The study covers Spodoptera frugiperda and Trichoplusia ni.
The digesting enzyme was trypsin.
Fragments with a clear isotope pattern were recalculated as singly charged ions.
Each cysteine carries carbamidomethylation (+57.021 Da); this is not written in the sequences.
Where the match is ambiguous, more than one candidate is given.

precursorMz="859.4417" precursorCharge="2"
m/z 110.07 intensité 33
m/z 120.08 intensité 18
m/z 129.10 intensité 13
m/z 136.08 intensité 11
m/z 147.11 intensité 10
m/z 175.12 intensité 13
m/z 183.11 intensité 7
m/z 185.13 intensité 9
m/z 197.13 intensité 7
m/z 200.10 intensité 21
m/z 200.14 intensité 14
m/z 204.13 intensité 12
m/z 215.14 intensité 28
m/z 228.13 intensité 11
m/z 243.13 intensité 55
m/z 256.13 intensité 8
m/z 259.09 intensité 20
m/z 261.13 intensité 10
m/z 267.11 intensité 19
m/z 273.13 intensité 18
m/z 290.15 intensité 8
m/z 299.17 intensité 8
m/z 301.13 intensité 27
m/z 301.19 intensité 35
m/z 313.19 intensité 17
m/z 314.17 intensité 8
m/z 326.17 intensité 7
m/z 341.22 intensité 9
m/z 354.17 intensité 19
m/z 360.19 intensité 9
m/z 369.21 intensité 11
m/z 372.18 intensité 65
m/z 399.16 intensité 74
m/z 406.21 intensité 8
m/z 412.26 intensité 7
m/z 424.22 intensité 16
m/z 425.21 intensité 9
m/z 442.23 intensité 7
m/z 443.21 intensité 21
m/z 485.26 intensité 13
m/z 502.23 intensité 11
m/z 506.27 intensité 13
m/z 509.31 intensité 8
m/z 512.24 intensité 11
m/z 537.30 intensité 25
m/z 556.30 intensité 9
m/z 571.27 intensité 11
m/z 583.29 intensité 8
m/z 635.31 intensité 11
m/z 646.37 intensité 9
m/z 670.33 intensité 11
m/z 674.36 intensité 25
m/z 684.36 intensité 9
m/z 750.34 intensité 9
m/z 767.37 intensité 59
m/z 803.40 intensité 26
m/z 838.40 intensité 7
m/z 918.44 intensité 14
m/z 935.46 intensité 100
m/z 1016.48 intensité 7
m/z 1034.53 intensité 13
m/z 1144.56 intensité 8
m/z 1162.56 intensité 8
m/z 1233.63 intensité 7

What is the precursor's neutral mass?
(m/z − 1.00728) × 2 = 1716.869 Da.

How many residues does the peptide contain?
16 residues long.

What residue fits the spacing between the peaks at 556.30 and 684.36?
The separation is 128.06, consistent with glutamine (Q) at residue mass 128.06.

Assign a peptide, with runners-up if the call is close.
IEELAQVPAPSAIHEN, probability 99%

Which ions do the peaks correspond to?
399.16 is y3+, 512.24 is y4+, 583.29 is y5+, 767.37 is y7+, 838.40 is y8+, 935.46 is y9+, 1034.53 is y10+, 1233.63 is y12+, 243.13 is b2+, 372.18 is b3+, 485.26 is b4+, 556.30 is b5+, 684.36 is b6+, 750.34 is y7-NH3+, 918.44 is y9-NH3+, 354.17 is b3-H2O+, 215.14 is a2+, 185.13 is int(LA), 197.13 is int(VP), 200.10 is int(AQ), 200.14 is int(QV-CO), 228.13 is int(QV), 256.13 is int(APS), 259.09 is int(EE), 267.11 is int(HE), 299.17 is int(AQV), 313.19 is int(LAQ), 314.17 is int(ELA), 369.21 is int(PSAI), 412.26 is int(LAQV), 424.22 is int(PAPSA), 442.23 is int(ELAQ), 443.21 is int(EELA), 506.27 is int(PSAIH), 537.30 is int(PAPSAI), 635.31 is int(PSAIHE), 110.07 is H immonium

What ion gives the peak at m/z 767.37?
m/z 767.37 is due to y7+, that is, the last 7 residues (PSAIHEN), charge 1+.

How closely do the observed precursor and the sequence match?
theoretical_mz=859.4414; error=+0.3 ppm.

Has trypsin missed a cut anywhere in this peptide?
Zero.

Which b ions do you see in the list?
b2, b3, b4, b5 and b6.